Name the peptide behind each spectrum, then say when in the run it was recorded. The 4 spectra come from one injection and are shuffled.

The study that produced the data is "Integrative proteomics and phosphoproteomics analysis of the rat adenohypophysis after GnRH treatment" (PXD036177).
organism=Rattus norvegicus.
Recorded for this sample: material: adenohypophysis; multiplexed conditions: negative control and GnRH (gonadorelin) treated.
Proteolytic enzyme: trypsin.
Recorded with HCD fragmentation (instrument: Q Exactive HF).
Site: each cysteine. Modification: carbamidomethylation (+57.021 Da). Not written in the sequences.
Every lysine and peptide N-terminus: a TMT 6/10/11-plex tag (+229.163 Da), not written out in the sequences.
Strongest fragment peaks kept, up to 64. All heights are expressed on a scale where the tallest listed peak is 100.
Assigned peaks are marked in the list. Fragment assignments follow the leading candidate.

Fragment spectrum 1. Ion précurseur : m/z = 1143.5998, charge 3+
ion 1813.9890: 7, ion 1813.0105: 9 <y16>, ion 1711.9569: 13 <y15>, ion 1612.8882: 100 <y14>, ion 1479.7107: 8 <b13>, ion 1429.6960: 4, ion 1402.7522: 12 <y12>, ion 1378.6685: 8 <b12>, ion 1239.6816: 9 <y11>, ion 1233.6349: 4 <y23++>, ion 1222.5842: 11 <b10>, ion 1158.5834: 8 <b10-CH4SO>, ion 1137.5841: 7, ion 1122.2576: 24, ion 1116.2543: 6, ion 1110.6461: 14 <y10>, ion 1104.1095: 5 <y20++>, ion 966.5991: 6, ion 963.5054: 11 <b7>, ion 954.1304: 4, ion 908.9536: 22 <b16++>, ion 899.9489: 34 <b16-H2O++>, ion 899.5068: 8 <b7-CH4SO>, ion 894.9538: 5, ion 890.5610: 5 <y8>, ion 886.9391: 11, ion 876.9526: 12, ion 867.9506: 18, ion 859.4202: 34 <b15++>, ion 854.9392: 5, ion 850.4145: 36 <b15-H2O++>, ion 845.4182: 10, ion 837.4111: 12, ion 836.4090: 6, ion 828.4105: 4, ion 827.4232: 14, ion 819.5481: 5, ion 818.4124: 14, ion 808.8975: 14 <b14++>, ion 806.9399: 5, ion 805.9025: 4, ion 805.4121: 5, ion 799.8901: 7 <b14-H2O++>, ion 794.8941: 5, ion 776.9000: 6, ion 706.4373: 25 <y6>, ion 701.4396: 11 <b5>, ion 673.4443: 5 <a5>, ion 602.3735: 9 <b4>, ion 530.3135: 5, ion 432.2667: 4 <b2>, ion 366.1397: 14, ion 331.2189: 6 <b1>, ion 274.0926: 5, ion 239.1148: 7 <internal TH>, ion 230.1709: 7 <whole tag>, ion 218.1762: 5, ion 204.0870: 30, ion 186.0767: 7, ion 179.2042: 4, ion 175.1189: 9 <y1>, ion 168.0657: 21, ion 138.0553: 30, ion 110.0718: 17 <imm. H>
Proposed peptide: TTGIVM[Oxidation]DSGDGVTHTVPIYEGYALPHAILR
Probability correct: 0.99
Eluted at 46.4 min

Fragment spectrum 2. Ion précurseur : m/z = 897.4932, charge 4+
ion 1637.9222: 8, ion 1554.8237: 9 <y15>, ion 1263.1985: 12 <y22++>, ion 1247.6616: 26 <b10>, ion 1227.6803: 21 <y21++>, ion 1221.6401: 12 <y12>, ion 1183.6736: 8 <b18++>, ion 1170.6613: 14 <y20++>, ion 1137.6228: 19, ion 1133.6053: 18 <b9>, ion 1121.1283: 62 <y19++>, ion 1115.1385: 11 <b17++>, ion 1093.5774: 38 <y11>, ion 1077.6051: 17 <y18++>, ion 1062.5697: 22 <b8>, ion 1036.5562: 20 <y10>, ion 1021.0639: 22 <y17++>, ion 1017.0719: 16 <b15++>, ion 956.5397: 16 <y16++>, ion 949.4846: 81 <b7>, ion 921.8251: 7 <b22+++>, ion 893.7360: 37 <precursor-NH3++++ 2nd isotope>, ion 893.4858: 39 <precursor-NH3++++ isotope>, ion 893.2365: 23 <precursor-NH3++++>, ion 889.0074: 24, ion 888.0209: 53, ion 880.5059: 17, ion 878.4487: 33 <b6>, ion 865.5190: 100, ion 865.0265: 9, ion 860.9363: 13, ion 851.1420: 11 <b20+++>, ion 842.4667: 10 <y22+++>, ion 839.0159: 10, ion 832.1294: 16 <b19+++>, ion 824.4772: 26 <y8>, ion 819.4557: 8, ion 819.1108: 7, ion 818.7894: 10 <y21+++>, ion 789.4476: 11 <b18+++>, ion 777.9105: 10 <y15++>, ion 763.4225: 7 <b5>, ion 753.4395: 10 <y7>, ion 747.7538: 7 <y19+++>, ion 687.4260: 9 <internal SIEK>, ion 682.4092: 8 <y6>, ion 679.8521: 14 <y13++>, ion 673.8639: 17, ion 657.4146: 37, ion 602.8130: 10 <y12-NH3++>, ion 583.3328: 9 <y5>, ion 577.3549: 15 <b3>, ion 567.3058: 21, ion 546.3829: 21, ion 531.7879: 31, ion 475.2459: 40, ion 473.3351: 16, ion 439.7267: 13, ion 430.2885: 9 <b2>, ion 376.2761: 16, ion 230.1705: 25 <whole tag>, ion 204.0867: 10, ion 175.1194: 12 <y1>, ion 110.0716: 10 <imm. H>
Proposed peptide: SIFGEDALANVSIEKPVHQGPDAAVTGHIR
Probability correct: 0.99
Eluted at 44.7 min

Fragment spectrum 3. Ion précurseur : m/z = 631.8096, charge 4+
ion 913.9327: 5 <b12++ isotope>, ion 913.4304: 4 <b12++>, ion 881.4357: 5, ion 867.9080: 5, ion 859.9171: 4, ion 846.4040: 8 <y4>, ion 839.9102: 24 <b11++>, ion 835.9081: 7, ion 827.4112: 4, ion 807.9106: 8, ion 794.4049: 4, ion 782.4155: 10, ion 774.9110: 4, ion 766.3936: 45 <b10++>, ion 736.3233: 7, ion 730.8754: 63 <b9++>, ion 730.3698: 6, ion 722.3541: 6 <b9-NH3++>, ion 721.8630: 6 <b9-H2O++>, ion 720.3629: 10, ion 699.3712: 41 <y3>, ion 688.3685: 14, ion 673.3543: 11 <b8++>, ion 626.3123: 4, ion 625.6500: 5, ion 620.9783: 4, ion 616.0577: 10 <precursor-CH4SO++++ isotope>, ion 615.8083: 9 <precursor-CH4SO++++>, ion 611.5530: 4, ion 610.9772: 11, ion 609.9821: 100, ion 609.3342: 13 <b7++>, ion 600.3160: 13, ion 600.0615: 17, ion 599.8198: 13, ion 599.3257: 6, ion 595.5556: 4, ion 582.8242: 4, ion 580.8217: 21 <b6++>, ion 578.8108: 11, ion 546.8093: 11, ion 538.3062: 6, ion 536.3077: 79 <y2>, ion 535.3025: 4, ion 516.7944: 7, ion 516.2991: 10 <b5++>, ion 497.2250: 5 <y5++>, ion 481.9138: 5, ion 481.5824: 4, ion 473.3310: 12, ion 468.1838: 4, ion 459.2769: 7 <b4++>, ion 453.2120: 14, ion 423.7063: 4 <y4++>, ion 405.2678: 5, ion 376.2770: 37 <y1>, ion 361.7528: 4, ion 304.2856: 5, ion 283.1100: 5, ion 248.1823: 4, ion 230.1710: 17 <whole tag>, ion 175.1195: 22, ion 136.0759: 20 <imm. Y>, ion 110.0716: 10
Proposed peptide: SENKNEGQDAM[Oxidation]M[Oxidation]YCK
Probability correct: 0.99
Eluted at 18.2 min

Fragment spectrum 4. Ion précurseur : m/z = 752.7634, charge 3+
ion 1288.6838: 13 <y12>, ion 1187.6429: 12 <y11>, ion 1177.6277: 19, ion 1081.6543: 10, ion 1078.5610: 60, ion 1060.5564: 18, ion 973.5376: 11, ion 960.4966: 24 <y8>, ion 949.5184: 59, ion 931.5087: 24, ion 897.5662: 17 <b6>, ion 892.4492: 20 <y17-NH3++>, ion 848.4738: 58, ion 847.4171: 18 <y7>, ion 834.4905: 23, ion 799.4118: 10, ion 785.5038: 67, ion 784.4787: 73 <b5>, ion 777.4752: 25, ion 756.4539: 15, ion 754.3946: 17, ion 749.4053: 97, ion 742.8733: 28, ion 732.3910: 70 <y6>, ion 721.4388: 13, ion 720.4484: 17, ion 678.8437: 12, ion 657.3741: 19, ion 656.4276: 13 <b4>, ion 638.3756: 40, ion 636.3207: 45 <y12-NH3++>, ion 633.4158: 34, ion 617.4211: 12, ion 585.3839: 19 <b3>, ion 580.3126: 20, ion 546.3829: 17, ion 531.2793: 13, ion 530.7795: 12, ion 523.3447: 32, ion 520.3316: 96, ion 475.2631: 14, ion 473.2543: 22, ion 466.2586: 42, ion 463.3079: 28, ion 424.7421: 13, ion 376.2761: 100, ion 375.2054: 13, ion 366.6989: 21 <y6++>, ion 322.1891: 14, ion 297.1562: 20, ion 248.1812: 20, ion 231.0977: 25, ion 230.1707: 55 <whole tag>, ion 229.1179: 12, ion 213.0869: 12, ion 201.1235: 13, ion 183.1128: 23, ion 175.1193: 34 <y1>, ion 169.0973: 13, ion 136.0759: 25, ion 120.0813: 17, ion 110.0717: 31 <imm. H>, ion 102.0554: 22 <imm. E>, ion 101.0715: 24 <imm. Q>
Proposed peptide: LLEAQIATGGIIDPVHSHR
Probability correct: 0.99
Eluted at 44.8 min